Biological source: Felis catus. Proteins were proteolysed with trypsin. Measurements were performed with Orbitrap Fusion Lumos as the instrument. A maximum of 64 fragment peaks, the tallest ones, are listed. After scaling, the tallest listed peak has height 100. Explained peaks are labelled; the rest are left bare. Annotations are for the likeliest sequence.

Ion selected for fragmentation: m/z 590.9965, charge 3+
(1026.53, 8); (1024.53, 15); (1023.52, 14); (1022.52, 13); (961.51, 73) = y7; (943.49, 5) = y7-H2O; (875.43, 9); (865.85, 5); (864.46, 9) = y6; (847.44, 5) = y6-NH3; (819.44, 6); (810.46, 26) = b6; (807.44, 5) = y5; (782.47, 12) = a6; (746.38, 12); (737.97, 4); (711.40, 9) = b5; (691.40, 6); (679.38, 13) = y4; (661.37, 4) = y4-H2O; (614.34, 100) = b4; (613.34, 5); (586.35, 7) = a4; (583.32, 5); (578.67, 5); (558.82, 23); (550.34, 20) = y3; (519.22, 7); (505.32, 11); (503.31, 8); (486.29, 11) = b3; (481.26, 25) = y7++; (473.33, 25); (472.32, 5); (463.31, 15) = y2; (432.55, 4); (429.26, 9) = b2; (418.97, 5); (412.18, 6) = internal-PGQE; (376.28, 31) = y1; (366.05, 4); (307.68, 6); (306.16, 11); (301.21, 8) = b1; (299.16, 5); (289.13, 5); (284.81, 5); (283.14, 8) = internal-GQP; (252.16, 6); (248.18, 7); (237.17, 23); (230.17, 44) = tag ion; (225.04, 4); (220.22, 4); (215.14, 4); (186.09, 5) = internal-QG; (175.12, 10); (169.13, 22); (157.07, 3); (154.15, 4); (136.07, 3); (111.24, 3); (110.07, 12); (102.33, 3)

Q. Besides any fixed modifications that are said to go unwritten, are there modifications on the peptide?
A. Yes, the peptide has a TMT 6/10/11-plex tag on the N-terminus and a TMT 6/10/11-plex tag on K13.

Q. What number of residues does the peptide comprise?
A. The peptide has 13 residues.

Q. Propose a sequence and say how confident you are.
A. (+229.16)-AQGQPVPGQESSK(+229.16) (99%)

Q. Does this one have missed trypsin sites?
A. Missed cleavages: none.

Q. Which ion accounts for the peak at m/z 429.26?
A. That's b2 at m/z 429.26, in other words the first 2 residues (AQ), charge 1+.